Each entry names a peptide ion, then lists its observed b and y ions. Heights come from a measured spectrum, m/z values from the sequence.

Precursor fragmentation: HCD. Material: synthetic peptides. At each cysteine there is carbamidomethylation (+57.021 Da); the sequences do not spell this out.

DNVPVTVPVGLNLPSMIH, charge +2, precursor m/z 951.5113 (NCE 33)
230.077 [100.0] <b2+>
1177.640 [86.0] <y11+>
156.077 [83.4] <y1+>
584.286 [75.0] <y5+>
329.146 [29.8] <b3+>
697.370 [17.2] <y6+>
981.519 [15.6] <y9+>
811.413 [13.4] <y7+>
269.161 [13.2] <y2+>
725.383 [13.1] <b7+>
626.314 [12.5] <b6+>
589.324 [12.0] <y11++>
426.198 [8.7] <b4+>
787.442 [7.3] <y15++>
1276.708 [6.1] <y12+>
1377.756 [4.9] <y13+>
924.497 [3.9] <y8+>

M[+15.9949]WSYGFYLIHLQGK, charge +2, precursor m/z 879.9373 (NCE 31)
582.336 [100.0] <y5+>
334.122 [99.8] <b2+>
1175.657 [64.6] <y10+>
1425.753 [53.3] <y12+>
971.567 [43.3] <y8+>
695.420 [38.6] <y6+>
1338.720 [36.4] <y11+>
445.277 [22.0] <y4+>
1118.636 [20.3] <y9+>
332.193 [20.3] <y3+>
808.504 [19.4] <y7+>
421.154 [18.8] <b3+>
204.134 [13.2] <y2+>
147.113 [10.5] <y1+>

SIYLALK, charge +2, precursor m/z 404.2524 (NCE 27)
607.381 [100.0] <y5+>
331.234 [19.8] <y3+>
201.123 [18.7] <b2+>
444.318 [14.5] <y4+>
260.197 [13.5] <y2+>
147.113 [7.0] <y1+>
364.187 [2.1] <b3+>
304.194 [1.7] <y5++>
720.465 [1.7] <y6+>
360.736 [1.0] <y6++>
477.271 [0.3] <b4+>
548.308 [0.1] <b5+>

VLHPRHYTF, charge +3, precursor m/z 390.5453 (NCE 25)
479.238 [100.0] <y7++>
820.410 [92.3] <y6+>
166.086 [69.7] <y1+>
535.780 [55.0] <y8++>
410.709 [29.1] <y6++>
502.775 [24.5] <b8++>
452.251 [23.0] <b7++>
370.719 [20.0] <b6++>
350.219 [17.3] <b3+>
213.160 [16.1] <b2+>
740.431 [10.4] <b6+>
267.134 [8.2] <y2+>

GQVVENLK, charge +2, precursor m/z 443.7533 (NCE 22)
701.419 [100.0] <y6+>
186.087 [91.8] <b2+>
602.351 [74.5] <y5+>
285.156 [24.5] <b3+>
503.282 [22.9] <y4+>
147.113 [7.8] <y1+>
351.213 [6.2] <y6++>
374.240 [5.2] <y3+>
415.243 [3.7] <y7++>
384.224 [3.4] <b4+>
260.197 [2.3] <y2+>
301.679 [2.1] <y5++>

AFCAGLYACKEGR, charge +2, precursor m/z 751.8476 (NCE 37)
1053.515 [100.0] <y9+>
883.409 [82.9] <y7+>
720.346 [71.6] <y6+>
1124.552 [59.3] <y10+>
175.119 [32.9] <y1+>
1284.582 [29.4] <y11+>
379.143 [29.3] <b3+>
232.140 [26.8] <y2+>
996.493 [26.6] <y8+>
649.309 [24.4] <y5+>
642.795 [18.0] <y11++>
489.278 [17.7] <y4+>
219.113 [11.3] <b2+>
361.183 [8.7] <y3+>
527.261 [6.8] <y9++>

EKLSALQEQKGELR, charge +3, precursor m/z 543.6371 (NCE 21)
686.383 [100.0] <y12++>
629.841 [45.3] <y11++>
586.325 [9.6] <y10++>
371.229 [8.6] <b3+>
550.807 [7.3] <y9++>
494.265 [4.4] <y8++>
474.267 [4.3] <y4+>
258.145 [4.1] <b2+>
365.714 [3.7] <y6++>
671.354 [3.6] <b12++>
175.119 [3.4] <y1+>
288.203 [2.7] <y2+>
899.483 [2.6] <b8+>
578.322 [2.4] <b10++>
602.362 [2.2] <y5+>
430.235 [1.7] <y7++>

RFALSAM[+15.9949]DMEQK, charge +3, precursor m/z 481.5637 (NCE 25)
646.367 [100.0] <b6+>
650.281 [73.7] <y5+>
488.298 [64.1] <b4+>
575.330 [54.1] <b5+>
797.317 [53.3] <y6+>
375.214 [34.2] <b3+>
535.254 [24.1] <y4+>
399.162 [22.6] <y6++>
147.113 [17.6] <y1+>
275.171 [14.6] <y2+>
868.354 [13.0] <y7+>
434.681 [12.0] <y7++>
955.386 [11.7] <y8+>
404.214 [10.1] <y3+>
454.718 [10.0] <b8++>
908.429 [9.6] <b8+>
793.403 [8.9] <b7+>
478.197 [8.0] <y8++>
397.205 [4.3] <b7++>
288.169 [2.4] <b5++>

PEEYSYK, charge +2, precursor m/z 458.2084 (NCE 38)
147.113 [100.0] <y1+>
227.103 [75.6] <b2+>
310.176 [73.8] <y2+>
397.208 [70.4] <y3+>
356.145 [60.7] <b3+>
818.357 [46.1] <y6+>
560.271 [36.7] <y4+>
689.314 [29.0] <y5+>
519.209 [11.4] <b4+>
606.241 [4.8] <b5+>

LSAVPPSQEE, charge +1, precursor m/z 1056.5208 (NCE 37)
686.299 [100.0] <y6+>
589.246 [26.5] <y5+>
277.103 [4.4] <y2+>
405.162 [4.0] <y3+>
272.160 [3.6] <b3+>
148.060 [3.0] <y1+>

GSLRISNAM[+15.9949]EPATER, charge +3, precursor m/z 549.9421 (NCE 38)
573.299 [100.0] <y5+>
175.119 [43.8] <y1+>
728.405 [23.0] <b7+>
799.442 [22.9] <b8+>
702.342 [21.9] <y6+>
476.246 [21.3] <y4+>
287.153 [13.8] <y5++>
405.209 [10.9] <y3+>
414.246 [10.3] <b4+>
400.225 [6.9] <b8++>
946.477 [5.1] <b9+>
614.362 [4.1] <b6+>
538.264 [3.8] <b10++>
145.061 [2.8] <b2+>